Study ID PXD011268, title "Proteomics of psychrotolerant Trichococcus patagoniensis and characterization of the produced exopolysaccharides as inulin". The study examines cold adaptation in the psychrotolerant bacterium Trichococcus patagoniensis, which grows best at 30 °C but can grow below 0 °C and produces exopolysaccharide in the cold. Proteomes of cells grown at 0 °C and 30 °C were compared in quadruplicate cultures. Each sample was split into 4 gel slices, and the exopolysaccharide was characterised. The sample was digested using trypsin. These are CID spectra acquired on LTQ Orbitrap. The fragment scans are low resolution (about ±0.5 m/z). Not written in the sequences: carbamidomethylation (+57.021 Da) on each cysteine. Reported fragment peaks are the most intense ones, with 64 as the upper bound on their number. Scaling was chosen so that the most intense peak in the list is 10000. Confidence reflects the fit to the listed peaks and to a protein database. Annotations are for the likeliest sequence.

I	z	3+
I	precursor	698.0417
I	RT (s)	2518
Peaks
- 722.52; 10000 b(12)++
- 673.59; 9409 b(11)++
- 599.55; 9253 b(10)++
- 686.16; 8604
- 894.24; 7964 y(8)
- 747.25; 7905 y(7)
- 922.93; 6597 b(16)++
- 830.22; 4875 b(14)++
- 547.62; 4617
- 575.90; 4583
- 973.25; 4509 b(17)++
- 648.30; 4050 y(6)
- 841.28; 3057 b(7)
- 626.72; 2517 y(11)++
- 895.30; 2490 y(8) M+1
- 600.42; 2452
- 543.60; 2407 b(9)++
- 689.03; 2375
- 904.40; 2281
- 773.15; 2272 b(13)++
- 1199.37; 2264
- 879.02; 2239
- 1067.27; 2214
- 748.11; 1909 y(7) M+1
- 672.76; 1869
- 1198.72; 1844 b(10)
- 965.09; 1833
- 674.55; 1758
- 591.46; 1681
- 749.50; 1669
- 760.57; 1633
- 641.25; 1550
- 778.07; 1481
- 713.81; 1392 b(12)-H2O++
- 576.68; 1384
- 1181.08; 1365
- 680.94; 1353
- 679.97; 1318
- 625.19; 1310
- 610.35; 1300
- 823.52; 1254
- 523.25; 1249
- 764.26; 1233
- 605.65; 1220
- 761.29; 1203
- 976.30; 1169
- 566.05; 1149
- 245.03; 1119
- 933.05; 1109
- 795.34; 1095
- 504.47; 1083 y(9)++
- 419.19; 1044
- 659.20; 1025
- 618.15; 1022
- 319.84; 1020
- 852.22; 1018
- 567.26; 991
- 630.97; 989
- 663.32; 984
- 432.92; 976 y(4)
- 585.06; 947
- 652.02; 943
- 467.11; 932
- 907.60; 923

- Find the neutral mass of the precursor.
  2091.103 Da, where the mass equals 3 times (m/z − 1.00728).

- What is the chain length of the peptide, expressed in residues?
  Residues: 18.

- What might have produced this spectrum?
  {"ELQDKNIPFLFVTNNATK": "confident, 99%"}

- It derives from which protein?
  4-nitrophenyl phosphatase (C8U37_112111, A0A2T5IJ70), residues 17 to 34.

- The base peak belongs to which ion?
  m/z 722.52: b(12)++, the first 12 residues (ELQDKNIPFLFV), charge 2+.

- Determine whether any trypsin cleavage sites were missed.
  Number missed: 1, directly after K5.

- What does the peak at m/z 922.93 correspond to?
  m/z 922.93 = b(16)++; the first 16 residues (ELQDKNIPFLFVTNNA), charge 2+.